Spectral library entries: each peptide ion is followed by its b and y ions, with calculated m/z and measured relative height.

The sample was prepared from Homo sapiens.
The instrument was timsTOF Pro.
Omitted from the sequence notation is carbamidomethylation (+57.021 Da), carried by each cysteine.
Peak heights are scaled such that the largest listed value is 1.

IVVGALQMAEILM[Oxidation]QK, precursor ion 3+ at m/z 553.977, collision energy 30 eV
<pre>
648.375 / 1.000 y5
535.291 / 0.962 y4
777.417 / 0.906 y6
681.429 / 0.792 b7
422.207 / 0.604 y3
848.455 / 0.585 y7
440.287 / 0.189 b5
</pre>

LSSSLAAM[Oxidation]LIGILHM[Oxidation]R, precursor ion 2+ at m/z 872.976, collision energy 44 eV
<pre>
572.297 / 1.000 y4
630.346 / 0.815 b7
777.381 / 0.766 b8
288.155 / 0.729 b3
375.187 / 0.580 b4
685.381 / 0.580 y5
1003.549 / 0.556 b10
742.403 / 0.543 y6
968.571 / 0.519 y8
559.309 / 0.494 b6
459.213 / 0.469 y3
890.465 / 0.370 b9
855.487 / 0.309 y7
1186.644 / 0.296 y10
1257.681 / 0.271 y11
1060.571 / 0.136 b11
1115.606 / 0.136 y9
1370.765 / 0.136 y12
</pre>

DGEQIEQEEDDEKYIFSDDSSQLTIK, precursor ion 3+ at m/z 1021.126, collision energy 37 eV
<pre>
543.241 / 1.000 b5
854.845 / 0.665 b14++
1093.537 / 0.599 y10
1002.476 / 0.592 y17++
302.098 / 0.585 b3
984.921 / 0.553 b16++
1195.548 / 0.546 y20++
1260.069 / 0.421 y21++
620.806 / 0.415 y11++
430.157 / 0.401 b4
911.387 / 0.401 b15++
1401.591 / 0.395 b24++
361.245 / 0.388 y3
547.272 / 0.388 y10++
773.313 / 0.382 b13++
689.419 / 0.349 y6
776.451 / 0.342 y7
672.284 / 0.329 b6
677.348 / 0.329 y12++
1316.611 / 0.316 y22++
1085.950 / 0.276 b18++
1028.437 / 0.270 b17++
1058.427 / 0.270 b9
1131.518 / 0.270 y19++
1006.505 / 0.263 y9
891.478 / 0.250 y8
1240.606 / 0.197 y11
474.329 / 0.191 y4
602.387 / 0.191 y5
1417.524 / 0.191 b12
929.385 / 0.158 b8
1353.690 / 0.158 y12
1351.067 / 0.138 b23++
800.342 / 0.072 b7
1066.997 / 0.072 y18++
</pre>

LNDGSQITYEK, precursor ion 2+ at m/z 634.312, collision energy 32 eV
<pre>
781.409 / 1.000 y6
1040.490 / 1.000 y9
439.219 / 0.982 y3
615.273 / 0.882 b6
400.183 / 0.800 b4
829.405 / 0.782 b8
487.215 / 0.646 b5
540.266 / 0.600 y4
228.134 / 0.591 b2
925.463 / 0.582 y8
276.155 / 0.518 y2
728.357 / 0.473 b7
653.350 / 0.427 y5
868.441 / 0.427 y7
343.161 / 0.345 b3
1154.532 / 0.255 y10
1121.511 / 0.109 b10
</pre>

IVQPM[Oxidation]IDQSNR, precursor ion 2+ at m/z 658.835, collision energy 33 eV
<pre>
976.452 / 1.000 y8
289.162 / 0.802 y2
504.252 / 0.748 y4
213.160 / 0.712 b2
698.391 / 0.703 b6
619.279 / 0.604 y5
341.218 / 0.522 b3
941.476 / 0.478 b8
1104.510 / 0.459 y9
732.363 / 0.450 y6
879.399 / 0.297 y7
376.194 / 0.252 y3
1203.579 / 0.189 y10
</pre>

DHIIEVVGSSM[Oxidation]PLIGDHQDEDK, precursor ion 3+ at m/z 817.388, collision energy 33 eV
<pre>
253.093 / 1.000 b2
366.177 / 0.574 b3
472.191 / 0.563 y8++
608.304 / 0.528 b5
391.182 / 0.502 y3
1266.596 / 0.502 y11
872.396 / 0.482 y16++
921.931 / 0.472 y17++
634.268 / 0.467 y5
633.802 / 0.452 y11++
585.275 / 0.431 y10++
641.311 / 0.416 b12++
479.261 / 0.386 b4
943.375 / 0.355 y8
707.372 / 0.350 b6
1042.994 / 0.335 y19++
262.140 / 0.330 y2
707.319 / 0.330 y12++
432.235 / 0.325 b8++
754.395 / 0.305 b14++
528.733 / 0.300 y9++
750.835 / 0.300 y13++
1099.536 / 0.289 y20++
986.452 / 0.284 y18++
886.354 / 0.259 y7
863.462 / 0.234 b8
1152.526 / 0.234 b21++
1056.459 / 0.218 y9
1169.543 / 0.218 y10
1095.013 / 0.213 b20++
782.906 / 0.208 b15++
697.853 / 0.183 b13++
771.327 / 0.183 y6
822.862 / 0.157 y15++
1184.562 / 0.157 b11
506.209 / 0.137 y4
1394.698 / 0.132 b13
950.494 / 0.117 b9
794.351 / 0.066 y14++
806.441 / 0.061 b7
</pre>

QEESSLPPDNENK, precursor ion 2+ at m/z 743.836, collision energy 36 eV
<pre>
813.374 / 1.000 y7
387.151 / 0.661 b3
258.108 / 0.602 b2
261.156 / 0.508 y2
474.183 / 0.491 b4
561.215 / 0.475 b5
1100.522 / 0.390 y10
674.299 / 0.331 b6
716.321 / 0.322 y6
504.241 / 0.229 y4
1013.490 / 0.178 y9
926.458 / 0.102 y8
771.352 / 0.085 b7
1229.564 / 0.085 y11
</pre>

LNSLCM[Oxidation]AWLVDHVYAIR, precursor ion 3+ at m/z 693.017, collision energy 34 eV
<pre>
621.372 / 1.000 y5
437.233 / 0.691 y7++
543.309 / 0.648 y9++
379.719 / 0.612 y6++
288.203 / 0.606 y2
972.526 / 0.588 y8
522.303 / 0.552 y4
745.385 / 0.552 y12++
636.348 / 0.527 y10++
428.250 / 0.515 b4
825.400 / 0.455 y13++
735.316 / 0.448 b6
1271.690 / 0.436 y10
806.354 / 0.358 b7
671.867 / 0.345 y11++
1085.610 / 0.333 y9
588.281 / 0.327 b5
359.240 / 0.309 y3
873.458 / 0.297 y7
881.942 / 0.297 y14++
486.767 / 0.267 y8++
315.166 / 0.260 b3
982.479 / 0.260 y16++
925.458 / 0.242 y15++
778.373 / 0.224 b13++
758.431 / 0.206 y6
1105.517 / 0.133 b9
992.433 / 0.127 b8
1342.727 / 0.067 y11
</pre>

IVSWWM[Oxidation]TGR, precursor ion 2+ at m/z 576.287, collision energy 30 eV
<pre>
939.414 / 1.000 y7
480.223 / 0.730 y4
333.188 / 0.590 y3
852.382 / 0.590 y6
1038.483 / 0.550 y8
666.303 / 0.470 y5
</pre>

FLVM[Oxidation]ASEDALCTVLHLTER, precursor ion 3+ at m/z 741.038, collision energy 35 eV
<pre>
655.352 / 1.000 y5
261.160 / 0.853 b2
931.443 / 0.757 y16++
518.293 / 0.753 y4
405.209 / 0.701 y3
857.925 / 0.625 y15++
822.406 / 0.514 y14++
656.856 / 0.454 y11++
564.795 / 0.422 y9++
360.228 / 0.347 b3
578.301 / 0.339 b5
621.337 / 0.339 y10++
980.977 / 0.311 y17++
1128.583 / 0.307 y9
768.436 / 0.303 y6
484.780 / 0.287 y8++
328.180 / 0.275 y5++
665.333 / 0.267 b6
778.891 / 0.259 y13++
507.264 / 0.255 b4
794.375 / 0.243 b7
867.505 / 0.235 y7
714.369 / 0.227 y12++
1037.519 / 0.215 y18++
959.476 / 0.207 b17++
1093.523 / 0.203 b10
1241.667 / 0.191 y10
1566.754 / 0.183 b14
909.402 / 0.179 b8
980.439 / 0.179 b9
304.162 / 0.163 y2
1312.704 / 0.120 y11
968.552 / 0.108 y8
1427.731 / 0.052 y12
1556.774 / 0.040 y13
</pre>

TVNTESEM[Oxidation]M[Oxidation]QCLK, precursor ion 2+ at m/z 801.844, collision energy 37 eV
<pre>
416.214 / 1.000 b4
315.166 / 0.977 b3
545.257 / 0.721 b5
1058.432 / 0.690 y8
842.357 / 0.651 y6
695.321 / 0.512 y5
548.286 / 0.473 y4
420.228 / 0.434 y3
761.331 / 0.419 b7
971.399 / 0.419 y7
632.289 / 0.364 b6
1055.402 / 0.357 b9
1187.474 / 0.333 y9
1402.565 / 0.279 y11
1288.522 / 0.217 y10
</pre>

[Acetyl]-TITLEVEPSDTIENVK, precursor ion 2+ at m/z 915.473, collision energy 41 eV
<pre>
818.425 / 1.000 y7
600.324 / 0.956 b5
1002.510 / 0.701 y9
828.435 / 0.453 b7
471.281 / 0.423 b4
358.197 / 0.401 b3
602.351 / 0.372 y5
1359.664 / 0.328 y12
489.267 / 0.321 y4
1131.553 / 0.314 y10
699.392 / 0.277 b6
905.457 / 0.263 y8
1230.621 / 0.234 y11
257.150 / 0.190 b2
1573.796 / 0.168 y14
</pre>

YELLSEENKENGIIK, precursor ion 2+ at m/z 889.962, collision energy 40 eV
<pre>
544.345 / 1.000 y5
406.197 / 0.675 b3
430.302 / 0.462 y4
673.388 / 0.425 y6
293.113 / 0.419 b2
1260.643 / 0.325 y11
915.526 / 0.294 y8
1173.611 / 0.294 y10
864.399 / 0.281 b7
606.313 / 0.262 b5
1632.812 / 0.256 b14
1044.568 / 0.231 y9
260.197 / 0.200 y2
735.356 / 0.150 b6
519.281 / 0.131 b4
1519.728 / 0.081 b13
1106.536 / 0.069 b9
1373.727 / 0.062 y12
</pre>

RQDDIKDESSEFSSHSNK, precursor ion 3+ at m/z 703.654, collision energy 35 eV
<pre>
515.221 / 1.000 b4
628.305 / 0.861 b5
652.292 / 0.619 b11++
436.217 / 0.587 b7++
348.188 / 0.520 y3
261.156 / 0.516 y2
587.770 / 0.444 b10++
659.311 / 0.386 y6
806.379 / 0.381 y7
485.247 / 0.372 y4
500.738 / 0.372 b8++
881.387 / 0.354 b15++
797.871 / 0.314 y14++
924.903 / 0.305 b16++
741.329 / 0.269 y13++
1238.528 / 0.247 y11
769.342 / 0.238 b13++
544.254 / 0.224 b9++
1303.576 / 0.215 b11
935.422 / 0.206 y8
400.194 / 0.197 b3
619.768 / 0.188 y11++
871.427 / 0.184 b7
1022.454 / 0.179 y9
1109.486 / 0.175 y10
572.279 / 0.152 y5
981.925 / 0.152 b17++
756.400 / 0.103 b6
1087.501 / 0.049 b9
677.281 / 0.045 y12++
</pre>